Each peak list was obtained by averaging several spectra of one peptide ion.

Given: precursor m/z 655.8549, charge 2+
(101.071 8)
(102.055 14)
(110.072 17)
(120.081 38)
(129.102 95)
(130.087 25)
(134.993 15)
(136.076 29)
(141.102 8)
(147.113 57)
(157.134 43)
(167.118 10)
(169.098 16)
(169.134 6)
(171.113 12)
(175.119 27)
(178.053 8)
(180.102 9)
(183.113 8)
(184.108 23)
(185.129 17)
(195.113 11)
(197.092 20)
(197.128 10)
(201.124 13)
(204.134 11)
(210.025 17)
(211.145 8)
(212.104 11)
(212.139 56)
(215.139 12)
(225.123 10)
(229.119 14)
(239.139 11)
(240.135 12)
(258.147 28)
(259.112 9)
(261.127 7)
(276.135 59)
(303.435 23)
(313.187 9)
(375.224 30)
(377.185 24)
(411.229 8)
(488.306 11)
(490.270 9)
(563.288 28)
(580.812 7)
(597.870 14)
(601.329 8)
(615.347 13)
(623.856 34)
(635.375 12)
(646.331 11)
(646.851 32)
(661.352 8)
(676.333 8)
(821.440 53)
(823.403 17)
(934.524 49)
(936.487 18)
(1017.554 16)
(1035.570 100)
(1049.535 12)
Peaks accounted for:
- 147.113: y1 +K
- 375.224: y3 +VE
- 488.306: y4 +I
- 635.375: y5 +F
- 821.440: y7 +GE
- 411.229: y7^2+
- 934.524: y8 +L
- 276.135: b2 +M(ox)K
- 377.185: b3 +T
- 490.270: b4 +L
- 676.333: b6 +GE
- 823.403: b7 +F
- 936.487: b8 +I
- 129.102: y1-H2O
- 130.087: y1-NH3
- 258.147: y2-H2O
- 212.139: b2-CH4SO
- 259.112: b2-NH3
- 313.187: b3-CH4SO
- 623.856: precursor-CH4SO^2+
- 646.851: precursor-H2O^2+
- 171.113: internal LG
- 197.128: internal TL-H2O
- 201.124: internal VE-CO
- 215.139: internal TL
- 229.119: internal VE
- 102.055: imm. E
- 120.081: imm. F
Likeliest peptide: M(ox)KTLGEFIVEK
Conf.: secure, 99%
Share of listed intensity explained: 56%
Bonds covered: 7 of 10

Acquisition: Derived from Escherichia coli. These are HCD spectra.